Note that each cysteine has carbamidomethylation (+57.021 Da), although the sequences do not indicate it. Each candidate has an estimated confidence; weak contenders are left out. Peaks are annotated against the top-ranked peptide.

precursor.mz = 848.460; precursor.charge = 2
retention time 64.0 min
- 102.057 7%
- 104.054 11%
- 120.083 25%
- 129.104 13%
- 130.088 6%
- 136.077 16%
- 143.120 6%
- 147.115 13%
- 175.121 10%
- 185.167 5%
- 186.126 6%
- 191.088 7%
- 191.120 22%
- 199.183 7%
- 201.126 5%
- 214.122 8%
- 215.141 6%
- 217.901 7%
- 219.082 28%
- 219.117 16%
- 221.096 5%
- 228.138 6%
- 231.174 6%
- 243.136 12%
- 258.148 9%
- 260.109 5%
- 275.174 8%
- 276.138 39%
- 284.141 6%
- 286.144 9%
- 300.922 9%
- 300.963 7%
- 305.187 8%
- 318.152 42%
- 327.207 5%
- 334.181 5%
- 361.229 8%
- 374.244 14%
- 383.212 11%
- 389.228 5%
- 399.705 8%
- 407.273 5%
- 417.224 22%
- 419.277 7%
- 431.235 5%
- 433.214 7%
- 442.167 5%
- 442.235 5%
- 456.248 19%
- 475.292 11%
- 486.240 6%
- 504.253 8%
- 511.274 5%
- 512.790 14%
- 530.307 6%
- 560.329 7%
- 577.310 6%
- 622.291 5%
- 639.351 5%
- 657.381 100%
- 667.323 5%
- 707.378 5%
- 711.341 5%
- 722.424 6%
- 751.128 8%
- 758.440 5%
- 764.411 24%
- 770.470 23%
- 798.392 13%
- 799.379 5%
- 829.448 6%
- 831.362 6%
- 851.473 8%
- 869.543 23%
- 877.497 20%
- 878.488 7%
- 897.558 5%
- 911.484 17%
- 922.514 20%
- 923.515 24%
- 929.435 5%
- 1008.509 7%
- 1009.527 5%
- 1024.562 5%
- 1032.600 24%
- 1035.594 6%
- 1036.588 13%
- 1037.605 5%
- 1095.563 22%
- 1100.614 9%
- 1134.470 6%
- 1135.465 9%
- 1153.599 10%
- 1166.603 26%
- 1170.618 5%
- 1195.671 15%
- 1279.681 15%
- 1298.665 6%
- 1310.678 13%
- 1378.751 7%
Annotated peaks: 147.115 = y1, 305.187 = y3, 475.292 = y5, 707.378 = y7, 764.411 = y8, 877.497 = y9, 1008.509 = y10, 1095.563 = y11, 1166.603 = y12, 1279.681 = y13, 1378.751 = y14, 219.082 = b2, 318.152 = b3, 417.224 = b4, 530.307 = b5, 129.104 = y1-H2O, 130.088 = y1-NH3, 191.088 = a2, 389.228 = a4, 228.138 = int(GLG), 104.054 = immonium M
Proposed peptide: SMVVIASMIGTMGLGTK
Estimated confidence: near certain, 99%
Mods: none
Molecular formula: C72H130N18O22S3
Calculated monoisotopic mass: 1694.8769 Da
Share of listed intensity explained: 27%
Cleavages seen: 12 of 16
Observed mass: 1694.905 Da
Residues whose order the peaks leave open: S1-M2, T11-M12, G13-L14, G15-T16

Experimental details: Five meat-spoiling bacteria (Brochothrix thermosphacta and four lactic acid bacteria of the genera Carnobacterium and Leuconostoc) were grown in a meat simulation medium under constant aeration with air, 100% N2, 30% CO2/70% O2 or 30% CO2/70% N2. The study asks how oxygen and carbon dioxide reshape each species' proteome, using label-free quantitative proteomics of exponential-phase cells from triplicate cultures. Sample conditions: material: bacterial cells; medium: meat simulation medium; time: exponential growth phase. The sample was digested using trypsin. Tandem mass spectra were obtained on Q Exactive HF-X by means of HCD fragmentation.